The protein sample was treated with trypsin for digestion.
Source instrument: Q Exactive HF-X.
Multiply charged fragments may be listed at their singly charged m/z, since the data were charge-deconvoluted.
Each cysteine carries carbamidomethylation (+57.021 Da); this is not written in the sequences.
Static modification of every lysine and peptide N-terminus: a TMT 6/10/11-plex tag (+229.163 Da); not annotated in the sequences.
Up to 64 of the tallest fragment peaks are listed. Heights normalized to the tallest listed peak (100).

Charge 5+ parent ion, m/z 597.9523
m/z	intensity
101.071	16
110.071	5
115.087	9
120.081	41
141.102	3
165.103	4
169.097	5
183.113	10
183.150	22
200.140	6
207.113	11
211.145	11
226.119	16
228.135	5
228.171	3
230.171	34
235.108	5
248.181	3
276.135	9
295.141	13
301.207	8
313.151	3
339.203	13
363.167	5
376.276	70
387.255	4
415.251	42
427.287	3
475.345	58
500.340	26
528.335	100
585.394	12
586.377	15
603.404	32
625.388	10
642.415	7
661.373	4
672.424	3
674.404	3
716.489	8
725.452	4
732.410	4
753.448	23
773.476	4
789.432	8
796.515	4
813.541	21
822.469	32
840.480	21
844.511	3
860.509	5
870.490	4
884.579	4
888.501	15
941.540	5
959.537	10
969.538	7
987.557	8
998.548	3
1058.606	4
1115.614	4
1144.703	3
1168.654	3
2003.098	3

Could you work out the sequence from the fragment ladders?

Precursor m/z = 597.9523, charge = 5+, neutral mass = 2984.725 Da.

y ions: C-terminus first, starting mass water plus a proton (19.018):
y1 376.276: +357.258 = K(+229.16)
y2 475.345: +99.069 = V
y3 603.404: +128.059 = Q
y4 716.489: +113.085 = L/I
y5 813.541: +97.052 = P
y6 884.579: +71.038 = A
How far from the last y ion to MH+? 2101.15 = a gap that this step does not resolve

b series | from N-terminus | start H+ (1.007):
b1 301.207: +300.200 = A with the terminal +229.16
b2 415.251: +114.044 = N
b3 528.335: +113.084 = L/I
b4 625.388: +97.053 = P
b5 753.448: +128.060 = Q
b6 840.480: +87.032 = S
b7 987.557: +147.077 = F
b8 1115.614: +128.057 = Q
b? 2003.098: +887.484 = a gap that this step does not resolve

Given the precursor mass, the b ion at 2003.098 and the y ion at 884.579 break bonds that are 99.06 apart: V

So far the sequence reads ANLPQSFQ[887.484]VAPLQVK, with masses in place of the unread parts. Read L as L or I.

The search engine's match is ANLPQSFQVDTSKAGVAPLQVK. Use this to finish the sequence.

VDTSK(tmt)AG weighs 887.492, for the gap of 887.484.
Calculated mass 2984.727 Da; observed 2984.725 Da.

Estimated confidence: very strong
Marked peaks: 101.071 imm. Q | 120.081 imm. F | 141.102 int AP-CO | 169.097 int AP | 183.150 int LP-CO | 200.140 int NL-CO | 207.113 int SF-CO | 211.145 int LP | 226.119 int PQ | 228.135 int NL | 230.171 cleaved tag | 235.108 int SF | 276.135 int FQ | 295.141 int PQS-H2O | 301.207 b1 | 313.151 int PQS | 339.203 int LPQ | 363.167 int QSF | 376.276 y1 | 387.255 a2 | 415.251 b2 | 475.345 y2 | 500.340 a3 | 528.335 b3 | 585.394 y3-H2O | 586.377 y3-NH3 | 603.404 y3 | 625.388 b4 | 661.373 int DTSK | 716.489 y4 | 725.452 a5 | 753.448 b5 | 796.515 y5-NH3 | 813.541 y5 | 822.469 b6-H2O | 840.480 b6 | 884.579 y6 | 969.538 b7-H2O | 987.557 b7 | 1115.614 b8 | 2003.098 b15